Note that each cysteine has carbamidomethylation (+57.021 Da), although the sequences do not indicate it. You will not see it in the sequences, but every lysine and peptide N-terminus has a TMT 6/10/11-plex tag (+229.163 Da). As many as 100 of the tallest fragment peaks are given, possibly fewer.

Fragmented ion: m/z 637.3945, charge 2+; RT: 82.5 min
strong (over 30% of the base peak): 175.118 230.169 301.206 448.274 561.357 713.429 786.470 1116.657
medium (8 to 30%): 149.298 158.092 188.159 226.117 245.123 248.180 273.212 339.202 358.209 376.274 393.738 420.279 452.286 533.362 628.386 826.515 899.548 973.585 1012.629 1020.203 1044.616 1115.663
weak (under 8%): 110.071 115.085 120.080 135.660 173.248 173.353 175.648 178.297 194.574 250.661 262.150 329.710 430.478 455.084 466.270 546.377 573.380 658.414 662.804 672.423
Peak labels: [(175.118, "y1"), (262.150, "y2"), (713.429, "y6"), (826.515, "y7"), (973.585, "y8"), (301.206, "b1"), (448.274, "b2"), (561.357, "b3"), (658.414, "b4"), (786.470, "b5"), (899.548, "b6"), (1012.629, "b7"), (158.092, "y1-NH3"), (245.123, "y2-NH3"), (358.209, "y3-NH3"), (273.212, "a1"), (420.279, "a2"), (533.362, "a3"), (628.386, "prec-H2O++"), (226.117, "int PQ"), (339.202, "int IPQ"), (452.286, "int IPQL"), (120.080, "imm. F"), (230.169, "whole tag")]
Potential peptides:
* AFIPQLLSR | 99%
Mods: only the fixed ones; Molecular formula: C57[13C]4H101N14[15N]O14; Calculated monoisotopic mass: 1272.7757 Da; Precursor mass error: -1.0 ppm; Measured neutral mass: 1272.774 Da; Order not fixed by the main ion series: none

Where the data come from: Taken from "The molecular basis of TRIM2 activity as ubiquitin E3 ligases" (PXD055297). Species listed for the study: Homo sapiens and Mus musculus. Peptides were generated by digestion with trypsin. Dissociation method: HCD.